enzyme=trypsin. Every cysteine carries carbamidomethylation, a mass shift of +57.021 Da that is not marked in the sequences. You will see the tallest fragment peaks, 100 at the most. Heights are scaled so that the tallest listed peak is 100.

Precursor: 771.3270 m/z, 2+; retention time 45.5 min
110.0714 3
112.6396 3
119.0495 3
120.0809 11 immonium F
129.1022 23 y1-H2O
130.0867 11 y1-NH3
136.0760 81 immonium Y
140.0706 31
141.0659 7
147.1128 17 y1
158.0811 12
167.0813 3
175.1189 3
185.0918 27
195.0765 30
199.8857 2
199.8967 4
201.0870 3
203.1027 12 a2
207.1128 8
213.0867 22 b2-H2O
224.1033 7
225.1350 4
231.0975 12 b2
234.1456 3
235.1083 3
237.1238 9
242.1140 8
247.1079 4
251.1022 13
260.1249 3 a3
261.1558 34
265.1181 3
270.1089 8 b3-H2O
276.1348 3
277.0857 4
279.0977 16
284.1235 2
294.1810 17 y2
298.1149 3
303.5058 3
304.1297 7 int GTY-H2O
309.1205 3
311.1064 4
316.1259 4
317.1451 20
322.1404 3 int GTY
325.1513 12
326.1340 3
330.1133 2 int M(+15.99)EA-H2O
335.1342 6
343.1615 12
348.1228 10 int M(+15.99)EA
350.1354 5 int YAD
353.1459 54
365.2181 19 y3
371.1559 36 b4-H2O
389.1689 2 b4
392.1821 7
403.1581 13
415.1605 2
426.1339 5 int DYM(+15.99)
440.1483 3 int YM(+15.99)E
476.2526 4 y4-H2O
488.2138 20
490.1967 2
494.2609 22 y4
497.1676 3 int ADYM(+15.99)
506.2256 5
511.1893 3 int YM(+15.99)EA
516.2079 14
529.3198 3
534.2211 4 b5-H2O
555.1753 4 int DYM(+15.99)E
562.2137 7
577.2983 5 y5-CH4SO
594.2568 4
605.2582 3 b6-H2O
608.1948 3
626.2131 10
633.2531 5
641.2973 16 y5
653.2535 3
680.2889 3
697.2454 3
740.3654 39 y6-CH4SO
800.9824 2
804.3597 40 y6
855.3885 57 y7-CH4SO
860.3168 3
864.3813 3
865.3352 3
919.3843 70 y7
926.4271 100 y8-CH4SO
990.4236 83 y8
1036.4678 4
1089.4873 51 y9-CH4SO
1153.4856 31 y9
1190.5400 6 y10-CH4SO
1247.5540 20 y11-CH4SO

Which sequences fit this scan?
ETGTYADYM(+15.99)EAFK (99%)

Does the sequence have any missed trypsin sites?
The peptide contains none.

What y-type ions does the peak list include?
y1, y2, y3, y4, y5, y6, y7, y8 and y9.